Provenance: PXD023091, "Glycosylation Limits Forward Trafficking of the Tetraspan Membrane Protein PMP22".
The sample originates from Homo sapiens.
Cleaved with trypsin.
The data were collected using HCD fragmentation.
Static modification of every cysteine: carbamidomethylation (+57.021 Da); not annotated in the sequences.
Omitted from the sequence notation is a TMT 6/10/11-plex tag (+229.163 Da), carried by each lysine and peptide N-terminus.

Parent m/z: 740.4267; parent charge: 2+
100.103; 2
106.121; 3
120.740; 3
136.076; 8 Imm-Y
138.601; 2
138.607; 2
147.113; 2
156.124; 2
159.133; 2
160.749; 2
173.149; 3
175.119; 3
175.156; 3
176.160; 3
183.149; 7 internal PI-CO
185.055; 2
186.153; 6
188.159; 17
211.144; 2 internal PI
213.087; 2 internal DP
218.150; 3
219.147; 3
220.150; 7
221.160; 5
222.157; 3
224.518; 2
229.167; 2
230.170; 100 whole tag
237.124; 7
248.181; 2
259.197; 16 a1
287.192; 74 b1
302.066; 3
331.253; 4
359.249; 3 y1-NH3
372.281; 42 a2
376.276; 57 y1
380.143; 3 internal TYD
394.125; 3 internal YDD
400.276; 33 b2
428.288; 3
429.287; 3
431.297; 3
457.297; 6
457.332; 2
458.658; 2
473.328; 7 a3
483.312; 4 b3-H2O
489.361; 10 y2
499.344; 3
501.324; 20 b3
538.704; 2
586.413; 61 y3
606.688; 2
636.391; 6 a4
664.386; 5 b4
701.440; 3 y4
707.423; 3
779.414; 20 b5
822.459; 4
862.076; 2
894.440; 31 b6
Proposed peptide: GITYDDPIK (almost certain, 99%)
Modified residues: only the fixed ones
Precursor error: +0.1 ppm
Cleavages seen: 8 of 8
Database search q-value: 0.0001
From protein: Probable ATP-dependent RNA helicase DDX41 (DDX41, Q9UJV9)
Location: 135-143
Organism: Homo sapiens
Order not shown by the fragments: none